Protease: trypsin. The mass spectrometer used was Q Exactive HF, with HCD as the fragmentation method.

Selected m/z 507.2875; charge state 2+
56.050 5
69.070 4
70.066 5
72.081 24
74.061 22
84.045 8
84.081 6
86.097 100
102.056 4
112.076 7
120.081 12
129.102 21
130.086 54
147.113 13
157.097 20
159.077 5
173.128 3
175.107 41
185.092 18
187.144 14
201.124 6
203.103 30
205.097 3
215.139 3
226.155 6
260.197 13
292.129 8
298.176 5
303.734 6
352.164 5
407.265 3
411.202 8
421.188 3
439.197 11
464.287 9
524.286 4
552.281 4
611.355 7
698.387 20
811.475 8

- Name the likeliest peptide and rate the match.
  TTISFGFIK
Confidence: firm

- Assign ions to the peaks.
  147.113 → y1
260.197 → y2
407.265 → y3
464.287 → y4
611.355 → y5
698.387 → y6
811.475 → y7
203.103 → b2
129.102 → y1-H2O
130.086 → y1-NH3
185.092 → b2-H2O
298.176 → b3-H2O
74.061 → a1
175.107 → a2
173.128 → internal IS-CO
187.144 → internal TI-CO
201.124 → internal IS
205.097 → internal FG
215.139 → internal TI
292.129 → internal SFG
352.164 → internal FGF
439.197 → internal SFGF
84.081 → immonium K-NH3
86.097 → immonium L/I
120.081 → immonium F